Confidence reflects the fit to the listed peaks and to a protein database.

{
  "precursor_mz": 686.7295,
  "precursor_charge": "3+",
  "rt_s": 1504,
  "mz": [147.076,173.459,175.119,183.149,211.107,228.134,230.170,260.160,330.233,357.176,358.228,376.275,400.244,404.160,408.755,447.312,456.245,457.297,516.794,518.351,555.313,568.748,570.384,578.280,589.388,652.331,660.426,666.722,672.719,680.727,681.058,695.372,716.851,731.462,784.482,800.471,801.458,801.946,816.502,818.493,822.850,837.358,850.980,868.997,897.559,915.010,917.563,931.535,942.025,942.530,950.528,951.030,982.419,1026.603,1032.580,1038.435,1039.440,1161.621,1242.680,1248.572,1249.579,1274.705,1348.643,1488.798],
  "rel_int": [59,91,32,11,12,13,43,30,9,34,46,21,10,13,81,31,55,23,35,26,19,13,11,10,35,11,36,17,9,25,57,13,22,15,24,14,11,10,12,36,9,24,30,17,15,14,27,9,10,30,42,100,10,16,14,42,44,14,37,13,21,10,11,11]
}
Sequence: [+229.1629]-QVIDVLETDK[+229.1629]HFR
Conf.: confident
Not ruled out: none close
Theoretical neutral mass: 2057.1675 Da; Precursor mass error: -0.4 ppm; Backbone bonds with an ion: 11 of 12; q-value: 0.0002; Measured neutral mass: 2057.167 Da; Residues the ladder does not order: D4-V5
Fragment annotation:
175.119,y1
230.170,intact tag
330.233,a1
358.228,b1
400.244,y4-NH3++
408.755,y4++
457.297,b2
516.794,y6++
570.384,b3
680.727,p-H2O+++
681.058,p-NH3+++
784.482,b5
800.471,b10++
816.502,y4
850.980,y12++
868.997,b11++
897.559,b6
931.535,y5
942.530,b12++
1026.603,b7
1032.580,y6
1161.621,y7
1242.680,b9
1274.705,y8
1488.798,y10

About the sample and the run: The sample under study is from Homo sapiens. The sample: material: sperm from semen; clinical group: normal. The peptides come from proteins digested with trypsin. Spectra were recorded on Orbitrap Fusion using HCD fragmentation.